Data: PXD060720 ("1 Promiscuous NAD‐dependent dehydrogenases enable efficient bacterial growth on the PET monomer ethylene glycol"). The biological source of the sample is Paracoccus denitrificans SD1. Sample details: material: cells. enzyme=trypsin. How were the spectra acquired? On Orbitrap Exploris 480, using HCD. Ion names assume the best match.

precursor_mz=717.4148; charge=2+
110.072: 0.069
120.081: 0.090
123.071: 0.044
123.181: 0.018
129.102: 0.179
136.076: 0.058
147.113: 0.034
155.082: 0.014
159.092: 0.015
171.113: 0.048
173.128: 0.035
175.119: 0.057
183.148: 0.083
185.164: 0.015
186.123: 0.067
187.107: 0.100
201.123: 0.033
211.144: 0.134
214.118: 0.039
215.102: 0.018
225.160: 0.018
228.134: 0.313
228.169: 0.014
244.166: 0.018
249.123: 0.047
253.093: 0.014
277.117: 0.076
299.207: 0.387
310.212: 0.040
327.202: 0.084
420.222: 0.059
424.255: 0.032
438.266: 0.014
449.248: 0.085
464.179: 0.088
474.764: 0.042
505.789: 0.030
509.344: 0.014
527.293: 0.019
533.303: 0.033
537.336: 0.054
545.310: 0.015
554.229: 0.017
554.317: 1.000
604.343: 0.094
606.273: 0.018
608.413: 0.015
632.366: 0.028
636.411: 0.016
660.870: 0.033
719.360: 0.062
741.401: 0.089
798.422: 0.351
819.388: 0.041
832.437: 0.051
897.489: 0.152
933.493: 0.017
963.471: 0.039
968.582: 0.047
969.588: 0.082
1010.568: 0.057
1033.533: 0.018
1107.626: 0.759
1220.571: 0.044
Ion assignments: 175.119: y1 | 420.222: y4 | 533.303: y5 | 604.343: y6 | 741.401: y7 | 798.422: y8 | 897.489: y9 | 449.248: y9^2+ | 1010.568: y10 | 505.789: y10^2+ | 1107.626: y11 | 554.317: y11^2+ | 632.366: y13^2+ | 660.870: y14^2+ | 171.113: b2 | 228.134: b3 | 327.202: b4 | 424.255: b5 | 537.336: b6 | 636.411: b7 | 545.310: y11-H2O^2+ | 299.207: a4 | 509.344: a6 | 608.413: a7 | 173.128: internal-LS-CO | 183.148: internal-PL-CO | 201.123: internal-LS | 211.144: internal-PL | 214.118: internal-GGV | 310.212: internal-VPL | 110.072: imm. H
Match: LGGVPLVGHALSTGR
Estimated confidence: confident
Chemical formula: C63H108N20O18; Calculated monoisotopic mass: 1432.8150 Da; Precursor mass error: +0.0 ppm; Share of listed intensity explained: 75%; Cleavages seen: 12 of 14; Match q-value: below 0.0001; Protein: Bifunctional protein GlmU (glmU, A1AZN6); Protein positions: 30-44; Observed mass: 1432.815 Da; Order taken from the database: S12-G14